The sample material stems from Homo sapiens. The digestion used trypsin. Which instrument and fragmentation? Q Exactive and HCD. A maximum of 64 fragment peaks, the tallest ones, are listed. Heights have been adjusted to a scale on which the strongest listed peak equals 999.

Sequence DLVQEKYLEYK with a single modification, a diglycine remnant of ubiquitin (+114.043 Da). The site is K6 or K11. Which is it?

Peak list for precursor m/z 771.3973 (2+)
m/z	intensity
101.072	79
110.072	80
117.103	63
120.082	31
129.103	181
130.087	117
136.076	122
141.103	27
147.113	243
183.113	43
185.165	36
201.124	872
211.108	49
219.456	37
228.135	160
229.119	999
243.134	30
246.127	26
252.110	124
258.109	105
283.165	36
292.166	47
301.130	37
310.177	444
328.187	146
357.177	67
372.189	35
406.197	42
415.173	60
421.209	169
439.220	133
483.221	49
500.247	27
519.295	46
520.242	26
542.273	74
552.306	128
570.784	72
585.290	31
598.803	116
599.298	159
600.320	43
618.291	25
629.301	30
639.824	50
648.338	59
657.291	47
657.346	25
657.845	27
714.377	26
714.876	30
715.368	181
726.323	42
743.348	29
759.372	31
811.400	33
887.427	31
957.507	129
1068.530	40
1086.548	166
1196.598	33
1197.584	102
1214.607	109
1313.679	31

A fit to y1 at 147.113, y4 at 552.306 and y5 at 715.368 is obtained with K6 and not with K11. Modified at K6: DLVQEK(+114.04)YLEYK.

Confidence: 0.99
Interpreted peaks:
y1: 147.113
y2: 310.177
y3: 439.220
y4: 552.306
y5: 715.368
y6: 957.507
y7: 1086.548
y8: 1214.607
y9: 1313.679
y9^2+: 657.346
b2: 229.119
b3: 328.187
b5: 585.290
y1-H2O: 129.103
y1-NH3: 130.087
y2-H2O: 292.166
y3-H2O: 421.209
y7-H2O: 1068.530
y8-H2O: 1196.598
y8-NH3: 1197.584
y8-H2O^2+: 598.803
y8-NH3^2+: 599.298
y9-H2O^2+: 648.338
b2-H2O: 211.108
a2: 201.124
int VQ: 228.135
int LE: 243.134
int QE: 258.109
int VQE: 357.177
int EK(+114.04): 372.189
int YLE: 406.197
int QEK(+114.04): 500.247
int K(+114.04)YL: 519.295
immonium Q: 101.072
immonium Y: 136.076
y9^2+ 13C: 657.845